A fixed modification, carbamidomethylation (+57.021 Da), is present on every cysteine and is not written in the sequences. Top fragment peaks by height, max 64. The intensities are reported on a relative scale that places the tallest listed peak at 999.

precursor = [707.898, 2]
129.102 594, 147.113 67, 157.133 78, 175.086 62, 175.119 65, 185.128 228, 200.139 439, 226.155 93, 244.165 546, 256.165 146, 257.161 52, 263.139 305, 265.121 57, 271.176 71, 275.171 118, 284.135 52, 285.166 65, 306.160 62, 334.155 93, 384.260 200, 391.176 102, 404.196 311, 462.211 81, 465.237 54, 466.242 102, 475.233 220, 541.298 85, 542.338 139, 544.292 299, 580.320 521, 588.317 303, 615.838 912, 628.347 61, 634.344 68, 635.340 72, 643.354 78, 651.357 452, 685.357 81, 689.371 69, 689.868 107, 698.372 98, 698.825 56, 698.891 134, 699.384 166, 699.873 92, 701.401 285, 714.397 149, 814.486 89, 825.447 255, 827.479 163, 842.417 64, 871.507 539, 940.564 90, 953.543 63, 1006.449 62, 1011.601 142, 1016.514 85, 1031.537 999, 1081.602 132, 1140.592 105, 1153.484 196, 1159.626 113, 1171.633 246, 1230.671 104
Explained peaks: y(1) +K 147.113, y(2) +P 244.165, y(3) +C 404.196, y(4) +A 475.233, y(5) +L 588.317, y(6) +I 701.401, y(7) +L 814.486, y(8) +G 871.507, y(9) +C 1031.537, y(10) +K 1159.626, y(10)++ 580.320, y(11) +A 1230.671, y(11)++ 615.838, y(12)++ +A 651.357, b(2) +IA 185.128, b(3) +A 256.165, b(4) +K 384.260, b(5) +C 544.292, b(7) +GL 714.397, b(8) +I 827.479, b(9) +L 940.564, b(10) +A 1011.601, b(11) +C 1171.633, y(1)-H2O 129.102, y(2)-H2O 226.155, a(2) 157.133, precursor-H2O++ 698.891, precursor-NH3++ 699.384, internal AK 200.139, internal AAK 271.176
ID: IAAKCGLILACPK
Confidence: very high, 99%
Modified residues: only the fixed ones
Elemental formula: C62H111N17O16S2
Calculated monoisotopic mass: 1413.7836 Da
Explained intensity: 73%
Bonds covered: 12 of 12
Stretches of unproven order: none

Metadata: Peptide fragmentation: HCD. Source: synthetic peptides.